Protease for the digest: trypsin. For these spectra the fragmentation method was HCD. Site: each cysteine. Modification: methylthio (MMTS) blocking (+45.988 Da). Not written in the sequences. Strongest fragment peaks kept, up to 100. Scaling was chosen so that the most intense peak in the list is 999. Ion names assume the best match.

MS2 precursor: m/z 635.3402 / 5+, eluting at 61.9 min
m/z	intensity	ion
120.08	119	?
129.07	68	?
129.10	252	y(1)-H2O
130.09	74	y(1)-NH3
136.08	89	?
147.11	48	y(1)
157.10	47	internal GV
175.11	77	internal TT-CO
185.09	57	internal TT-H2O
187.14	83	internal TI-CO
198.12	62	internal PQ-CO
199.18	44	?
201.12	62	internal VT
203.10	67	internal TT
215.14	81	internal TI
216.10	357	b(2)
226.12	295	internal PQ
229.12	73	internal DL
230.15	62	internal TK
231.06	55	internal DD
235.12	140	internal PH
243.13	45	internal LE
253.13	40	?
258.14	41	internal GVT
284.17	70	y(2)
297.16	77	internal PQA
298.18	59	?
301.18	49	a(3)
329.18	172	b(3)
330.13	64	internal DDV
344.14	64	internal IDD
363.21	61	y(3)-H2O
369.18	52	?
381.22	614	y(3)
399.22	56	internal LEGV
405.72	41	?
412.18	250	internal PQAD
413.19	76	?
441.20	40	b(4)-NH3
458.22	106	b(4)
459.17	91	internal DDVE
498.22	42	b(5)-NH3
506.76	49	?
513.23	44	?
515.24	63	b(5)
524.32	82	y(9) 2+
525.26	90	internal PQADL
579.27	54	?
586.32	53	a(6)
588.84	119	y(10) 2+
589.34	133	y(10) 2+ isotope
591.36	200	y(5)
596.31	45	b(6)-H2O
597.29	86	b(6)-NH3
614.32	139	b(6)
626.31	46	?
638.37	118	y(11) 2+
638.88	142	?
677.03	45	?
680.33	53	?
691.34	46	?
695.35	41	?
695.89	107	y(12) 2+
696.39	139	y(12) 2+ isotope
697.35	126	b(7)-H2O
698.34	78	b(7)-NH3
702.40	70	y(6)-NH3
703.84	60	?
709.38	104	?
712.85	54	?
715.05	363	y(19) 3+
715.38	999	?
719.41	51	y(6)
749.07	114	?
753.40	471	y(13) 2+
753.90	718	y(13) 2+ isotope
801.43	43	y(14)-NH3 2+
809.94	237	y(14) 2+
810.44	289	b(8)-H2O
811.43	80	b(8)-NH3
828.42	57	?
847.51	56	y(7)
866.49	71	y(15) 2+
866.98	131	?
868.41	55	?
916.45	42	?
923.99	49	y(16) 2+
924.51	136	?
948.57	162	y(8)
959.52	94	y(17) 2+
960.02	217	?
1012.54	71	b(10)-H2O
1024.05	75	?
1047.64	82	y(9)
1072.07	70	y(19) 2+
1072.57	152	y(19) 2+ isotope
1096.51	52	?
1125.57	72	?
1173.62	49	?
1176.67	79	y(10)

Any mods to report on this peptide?
No.

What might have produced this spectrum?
{"TNLEGVTITTPQADLIDDVEVTKQPIPHK": 0.99}